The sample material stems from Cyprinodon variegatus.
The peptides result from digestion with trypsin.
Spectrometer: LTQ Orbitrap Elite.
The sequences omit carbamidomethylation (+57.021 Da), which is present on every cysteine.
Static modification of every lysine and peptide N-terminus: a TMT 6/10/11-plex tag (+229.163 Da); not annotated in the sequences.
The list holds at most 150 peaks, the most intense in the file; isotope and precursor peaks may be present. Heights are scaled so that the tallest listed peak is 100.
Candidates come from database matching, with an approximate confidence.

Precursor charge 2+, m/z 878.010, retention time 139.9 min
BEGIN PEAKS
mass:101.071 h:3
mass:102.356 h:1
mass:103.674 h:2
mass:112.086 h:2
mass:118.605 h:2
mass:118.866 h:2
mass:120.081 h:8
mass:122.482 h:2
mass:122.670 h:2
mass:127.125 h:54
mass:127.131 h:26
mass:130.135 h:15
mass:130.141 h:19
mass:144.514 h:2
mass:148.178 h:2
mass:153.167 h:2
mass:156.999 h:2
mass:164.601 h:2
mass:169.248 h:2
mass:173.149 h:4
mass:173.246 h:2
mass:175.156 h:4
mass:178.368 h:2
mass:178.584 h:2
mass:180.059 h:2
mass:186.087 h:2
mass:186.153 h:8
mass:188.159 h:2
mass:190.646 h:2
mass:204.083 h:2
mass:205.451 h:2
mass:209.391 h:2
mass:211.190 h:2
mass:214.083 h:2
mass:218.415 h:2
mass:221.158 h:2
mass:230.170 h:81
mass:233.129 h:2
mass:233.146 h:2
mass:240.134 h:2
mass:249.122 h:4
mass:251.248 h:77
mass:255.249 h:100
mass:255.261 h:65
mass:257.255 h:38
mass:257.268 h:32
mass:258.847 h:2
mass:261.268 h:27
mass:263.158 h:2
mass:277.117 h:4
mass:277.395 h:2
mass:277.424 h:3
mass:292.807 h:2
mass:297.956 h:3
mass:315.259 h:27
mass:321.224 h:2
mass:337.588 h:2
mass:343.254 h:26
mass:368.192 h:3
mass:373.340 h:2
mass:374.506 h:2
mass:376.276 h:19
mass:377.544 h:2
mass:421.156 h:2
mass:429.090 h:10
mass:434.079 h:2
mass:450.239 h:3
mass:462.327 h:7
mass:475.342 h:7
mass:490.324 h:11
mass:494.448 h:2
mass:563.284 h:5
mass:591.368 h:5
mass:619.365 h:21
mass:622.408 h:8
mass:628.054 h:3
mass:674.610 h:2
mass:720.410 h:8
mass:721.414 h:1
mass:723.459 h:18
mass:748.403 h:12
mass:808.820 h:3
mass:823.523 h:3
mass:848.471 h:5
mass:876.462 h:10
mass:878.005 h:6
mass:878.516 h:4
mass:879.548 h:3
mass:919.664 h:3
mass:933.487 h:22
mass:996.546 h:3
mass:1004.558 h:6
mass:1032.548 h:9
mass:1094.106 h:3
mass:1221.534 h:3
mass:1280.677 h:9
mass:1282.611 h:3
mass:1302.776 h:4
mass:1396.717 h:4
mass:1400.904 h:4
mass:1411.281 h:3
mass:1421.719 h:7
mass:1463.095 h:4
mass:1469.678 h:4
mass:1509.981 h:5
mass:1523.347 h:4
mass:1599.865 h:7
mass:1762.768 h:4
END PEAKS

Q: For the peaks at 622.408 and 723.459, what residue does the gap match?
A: Gap 101.051: threonine (T), residue mass 101.048.

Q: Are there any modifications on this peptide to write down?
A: Modifications to report: none.

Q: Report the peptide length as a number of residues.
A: 11 residues long.

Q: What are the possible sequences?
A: LFEEQGVTFVK
Assignment confidence: 99%

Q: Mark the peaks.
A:
101.071 → imm Q
120.081 → imm F
127.125 → reporter ion
127.131 → reporter ion
130.135 → reporter ion
130.141 → reporter ion
230.170 → whole tag
315.259 → a1
343.254 → b1
376.276 → y1
462.327 → a2
475.342 → y2
490.324 → b2
591.368 → a3
619.365 → b3
622.408 → y3
720.410 → a4
721.414 → a4 isotope
723.459 → y4
748.403 → b4
878.005 → p++
933.487 → b6
1004.558 → a7
1032.548 → b7
1280.677 → b9